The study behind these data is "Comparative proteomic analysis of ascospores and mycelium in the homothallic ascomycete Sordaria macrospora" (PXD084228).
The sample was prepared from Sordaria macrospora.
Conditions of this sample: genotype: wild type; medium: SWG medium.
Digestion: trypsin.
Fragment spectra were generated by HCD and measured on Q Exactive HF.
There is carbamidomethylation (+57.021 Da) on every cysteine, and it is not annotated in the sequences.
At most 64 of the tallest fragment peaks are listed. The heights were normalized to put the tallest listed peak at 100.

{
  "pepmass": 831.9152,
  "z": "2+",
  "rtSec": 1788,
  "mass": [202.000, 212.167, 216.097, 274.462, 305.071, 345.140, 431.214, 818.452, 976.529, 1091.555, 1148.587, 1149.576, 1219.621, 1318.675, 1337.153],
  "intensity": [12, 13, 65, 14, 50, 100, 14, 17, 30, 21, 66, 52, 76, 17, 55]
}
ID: TNEVAGDGTTSATVLAR
Probability correct: 90%
Not ruled out: none in contention
Theoretical neutral mass: 1661.8220 Da; Error: -3.7 ppm; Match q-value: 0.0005; Protein: Heat shock protein 60 (SMACR_02337, A0A8S8ZTK5); Protein positions: 104-120; Organism: Sordaria macrospora; Neutral mass: 1661.816 Da
Peak annotations: 216.097 b(2); 345.140 b(3); 976.529 y(10); 1091.555 y(11); 1148.587 y(12); 1219.621 y(13); 1318.675 y(14)